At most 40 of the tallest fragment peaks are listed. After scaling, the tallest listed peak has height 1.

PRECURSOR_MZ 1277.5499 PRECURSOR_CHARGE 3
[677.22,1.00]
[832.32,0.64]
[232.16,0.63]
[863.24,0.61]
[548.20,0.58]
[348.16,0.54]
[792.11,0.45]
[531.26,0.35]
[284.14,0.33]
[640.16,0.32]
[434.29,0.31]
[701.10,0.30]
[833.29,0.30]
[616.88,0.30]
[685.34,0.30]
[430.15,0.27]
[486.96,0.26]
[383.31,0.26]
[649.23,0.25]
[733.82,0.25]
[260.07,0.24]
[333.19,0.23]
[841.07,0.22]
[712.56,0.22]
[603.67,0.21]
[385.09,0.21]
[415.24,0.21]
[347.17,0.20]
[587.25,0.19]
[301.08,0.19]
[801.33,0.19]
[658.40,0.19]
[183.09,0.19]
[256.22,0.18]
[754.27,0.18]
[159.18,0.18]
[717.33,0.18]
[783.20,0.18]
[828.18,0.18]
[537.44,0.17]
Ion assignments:
* 159.18 = W immonium
* 232.16 = y2
* 347.17 = y3
* 434.29 = y4
* 548.20 = y5
* 677.22 = y6
* 717.33 = b6
* 733.82 = b12 2+
* 792.11 = y7
* 832.32 = b7
* 833.29 = b7 13C
* 863.24 = y8
Assignment: NTRDETDTWAYIAAEGDQEVLDSVC(cam)QADENSDGR
Match confidence: probable
Modifications: carbamidomethylation on C25
Formula: C155H236N46O66S
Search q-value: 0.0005
Order not shown by the fragments: N1-T6, T8-I12, A13-Q26, G33-R34

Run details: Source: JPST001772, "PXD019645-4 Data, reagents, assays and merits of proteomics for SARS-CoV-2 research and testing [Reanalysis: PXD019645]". The digesting enzyme was trypsin. MS/MS acquired on Orbitrap Fusion Lumos. Fragment m/z values are accurate only to about 0.5.